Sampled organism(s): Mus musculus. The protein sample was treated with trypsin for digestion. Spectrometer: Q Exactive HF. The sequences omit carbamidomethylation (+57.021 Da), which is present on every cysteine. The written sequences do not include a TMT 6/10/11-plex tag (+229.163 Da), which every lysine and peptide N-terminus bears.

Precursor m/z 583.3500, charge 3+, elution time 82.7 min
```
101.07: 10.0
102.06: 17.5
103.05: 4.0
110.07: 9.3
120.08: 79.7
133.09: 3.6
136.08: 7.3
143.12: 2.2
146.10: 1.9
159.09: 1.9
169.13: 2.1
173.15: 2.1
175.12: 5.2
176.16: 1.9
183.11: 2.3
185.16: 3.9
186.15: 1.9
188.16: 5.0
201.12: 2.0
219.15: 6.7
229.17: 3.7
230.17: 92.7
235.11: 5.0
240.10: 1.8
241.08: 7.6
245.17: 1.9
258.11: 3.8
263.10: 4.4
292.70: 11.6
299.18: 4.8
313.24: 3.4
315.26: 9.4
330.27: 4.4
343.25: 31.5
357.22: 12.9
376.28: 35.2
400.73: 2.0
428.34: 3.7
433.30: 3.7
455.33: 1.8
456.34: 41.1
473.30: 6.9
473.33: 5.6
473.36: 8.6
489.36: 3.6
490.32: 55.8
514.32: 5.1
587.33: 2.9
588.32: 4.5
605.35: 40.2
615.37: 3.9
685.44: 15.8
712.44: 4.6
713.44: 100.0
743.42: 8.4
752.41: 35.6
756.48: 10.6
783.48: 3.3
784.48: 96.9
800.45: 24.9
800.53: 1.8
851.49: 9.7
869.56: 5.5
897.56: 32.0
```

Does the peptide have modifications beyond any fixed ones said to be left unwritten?
None.

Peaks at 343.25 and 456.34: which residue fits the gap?
Gap of 113.09 observed, consistent with residue mass 113.08 for leucine or isoleucine (L/I).

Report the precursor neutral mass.
1747.028 Da, i.e. (m/z − 1.00728) × 3.

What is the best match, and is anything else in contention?
LIQEALVFDNK
Assignment confidence: near certain

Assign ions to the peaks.
imm(Q) at 101.07; imm(E) at 102.06; imm(F) at 120.08; whole tag at 230.17; internal FD-CO at 235.11; internal QE-H2O at 240.10; internal QE at 258.11; internal FD at 263.10; a1+ at 315.26; b1+ at 343.25; y1+ at 376.28; a2+ at 428.34; b2+ at 456.34; y2-NH3+ at 473.30; y2+ at 490.32; y3-H2O+ at 587.33; y3-NH3+ at 588.32; y3+ at 605.35; a4+ at 685.44; b4+ at 713.44; y4+ at 752.41; a5+ at 756.48; b5+ at 784.48; y5+ at 851.49; a6+ at 869.56; b6+ at 897.56

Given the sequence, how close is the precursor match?
The calculated m/z equals 583.3501; accordingly, the error equals -0.2 ppm.

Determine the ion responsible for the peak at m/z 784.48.
Ion: b5+. m/z: 784.48. Corresponds to the first 5 residues (LIQEA), charge 1+.

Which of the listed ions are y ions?
y1, y2, y3, y4 and y5.

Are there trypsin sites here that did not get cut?
No.